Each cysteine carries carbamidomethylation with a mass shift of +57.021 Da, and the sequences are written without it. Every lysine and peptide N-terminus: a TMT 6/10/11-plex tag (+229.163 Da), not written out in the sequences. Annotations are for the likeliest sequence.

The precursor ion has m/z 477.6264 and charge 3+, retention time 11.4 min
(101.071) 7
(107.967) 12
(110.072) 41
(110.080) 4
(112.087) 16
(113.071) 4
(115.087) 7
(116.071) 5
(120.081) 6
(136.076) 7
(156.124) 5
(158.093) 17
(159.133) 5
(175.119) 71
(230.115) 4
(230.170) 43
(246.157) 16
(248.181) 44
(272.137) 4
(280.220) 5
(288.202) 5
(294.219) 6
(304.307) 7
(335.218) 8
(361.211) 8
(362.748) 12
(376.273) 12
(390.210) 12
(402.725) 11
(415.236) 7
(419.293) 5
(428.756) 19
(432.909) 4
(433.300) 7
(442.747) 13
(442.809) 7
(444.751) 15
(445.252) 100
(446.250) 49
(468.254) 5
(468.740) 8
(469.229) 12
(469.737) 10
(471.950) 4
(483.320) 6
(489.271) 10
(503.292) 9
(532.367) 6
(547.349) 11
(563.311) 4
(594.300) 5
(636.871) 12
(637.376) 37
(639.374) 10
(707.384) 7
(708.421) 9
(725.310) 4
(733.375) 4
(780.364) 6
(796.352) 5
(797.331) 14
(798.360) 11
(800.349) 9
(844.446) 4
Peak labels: [(101.071, "Imm-Q"), (110.072, "Imm-H"), (112.087, "Imm-R-NH3"), (136.076, "Imm-Y"), (158.093, "y1-NH3+"), (175.119, "y1+"), (230.170, "whole tag"), (294.219, "b1++"), (362.748, "b2++"), (419.293, "b3++"), (471.950, "parent-NH3+++"), (483.320, "b4++"), (547.349, "b5++"), (594.300, "y4+"), (707.384, "y5+"), (844.446, "y6+")]
Likeliest peptide: KHLQQYR [0.99]
Modifications: only the fixed ones; Monoisotopic mass: 1429.8560 Da; Precursor error: +1.0 ppm; Share of listed intensity explained: 31%; Bonds covered: 6 of 6; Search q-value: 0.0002; Residues whose order the peaks leave open: none

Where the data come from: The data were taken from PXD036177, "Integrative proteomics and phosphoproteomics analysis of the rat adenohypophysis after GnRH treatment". The sample material stems from Rattus norvegicus. The sample: material: adenohypophysis; multiplexed conditions: negative control and GnRH (gonadorelin) treated. The peptides come from proteins digested with trypsin. Spectra were acquired by HCD fragmentation; the instrument was Q Exactive HF.